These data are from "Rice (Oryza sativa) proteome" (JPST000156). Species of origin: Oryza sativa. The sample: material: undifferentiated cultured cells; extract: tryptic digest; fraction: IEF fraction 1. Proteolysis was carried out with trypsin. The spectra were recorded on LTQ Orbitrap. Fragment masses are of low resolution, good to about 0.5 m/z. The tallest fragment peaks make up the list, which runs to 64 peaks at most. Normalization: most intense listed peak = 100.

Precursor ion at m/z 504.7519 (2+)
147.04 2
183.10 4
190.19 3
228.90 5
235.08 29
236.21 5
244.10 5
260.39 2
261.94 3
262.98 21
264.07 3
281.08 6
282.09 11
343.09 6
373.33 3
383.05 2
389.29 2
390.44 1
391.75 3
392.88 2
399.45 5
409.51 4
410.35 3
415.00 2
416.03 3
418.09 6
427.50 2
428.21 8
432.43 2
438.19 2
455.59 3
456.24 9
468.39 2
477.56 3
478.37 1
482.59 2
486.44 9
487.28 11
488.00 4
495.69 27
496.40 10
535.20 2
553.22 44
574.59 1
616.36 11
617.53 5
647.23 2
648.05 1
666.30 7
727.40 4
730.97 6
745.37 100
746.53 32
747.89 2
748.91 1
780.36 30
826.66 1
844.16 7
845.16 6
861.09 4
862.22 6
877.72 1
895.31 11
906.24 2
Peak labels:
147.04 y1
244.10 y2-H2O
343.09 b3
428.21 a4
438.19 b4-H2O
456.24 b4
495.69 precursor-H2O++
535.20 y5-H2O
553.22 y5
666.30 y6
780.36 y7
862.22 b8
895.31 y8
Putative IDs:
1. IDNIGSFDK [0.99]
Formula: C44H69N11O16; Mass error: -3.1 ppm; Intensity explained: 30%; Measured neutral mass: 1007.489 Da; Residues the ladder does not order: G5-D8